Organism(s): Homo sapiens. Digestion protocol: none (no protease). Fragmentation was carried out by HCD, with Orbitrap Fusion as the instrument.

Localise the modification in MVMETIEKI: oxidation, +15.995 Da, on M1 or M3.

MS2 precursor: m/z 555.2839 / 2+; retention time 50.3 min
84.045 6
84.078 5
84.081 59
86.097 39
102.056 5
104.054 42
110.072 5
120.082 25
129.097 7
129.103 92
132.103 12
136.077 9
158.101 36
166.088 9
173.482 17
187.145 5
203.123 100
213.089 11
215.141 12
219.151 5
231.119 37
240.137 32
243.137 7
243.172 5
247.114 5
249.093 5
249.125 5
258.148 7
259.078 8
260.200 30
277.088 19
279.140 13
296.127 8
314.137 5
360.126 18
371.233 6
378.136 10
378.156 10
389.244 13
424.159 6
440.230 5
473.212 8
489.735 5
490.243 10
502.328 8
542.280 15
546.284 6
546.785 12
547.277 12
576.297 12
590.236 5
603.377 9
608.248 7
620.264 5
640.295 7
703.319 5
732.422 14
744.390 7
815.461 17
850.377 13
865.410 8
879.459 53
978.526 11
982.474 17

The signal assigned to b2 at 231.119, y7 at 879.459 and y8 at 978.526 is compatible with M3 and not with M1. The peptide is MVM[+15.9949]ETIEKI; the site is M3.

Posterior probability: 0.99
Fragment matches: 203.123 [a2], 84.081 [Imm-K-NH3], 879.459 [y7], 104.054 [Imm-M], 86.097 [Imm-L/I], 231.119 [b2], 240.137 [EK-H2O internal], 260.200 [y2], 277.088 [M[+15.9949]E internal], 360.126 [M[+15.9949]ET-H2O internal], 815.461 [y7-CH4SO], 732.422 [y6], 850.377 [b7], 389.244 [y3], 132.103 [y1], 215.141 [TI internal], 978.526 [y8], 378.156 [b3], 378.136 [M[+15.9949]ET internal], 603.377 [y5], 502.328 [y4], 259.078 [M[+15.9949]E-H2O internal], 258.148 [EK internal], 608.248 [b5], 243.137 [IE internal], 84.045 [Imm-E-H2O], 546.284 [p-H2O(2+)], 371.233 [y3-H2O], 590.236 [b5-H2O], 703.319 [b6-H2O], 187.145 [TI-CO internal], 243.172 [y2-NH3], 489.735 [b8(2+)], 249.093 [M[+15.9949]E-CO internal], 440.230 [y7(2+)], 102.056 [Imm-E], 247.114 [VM[+15.9949] internal]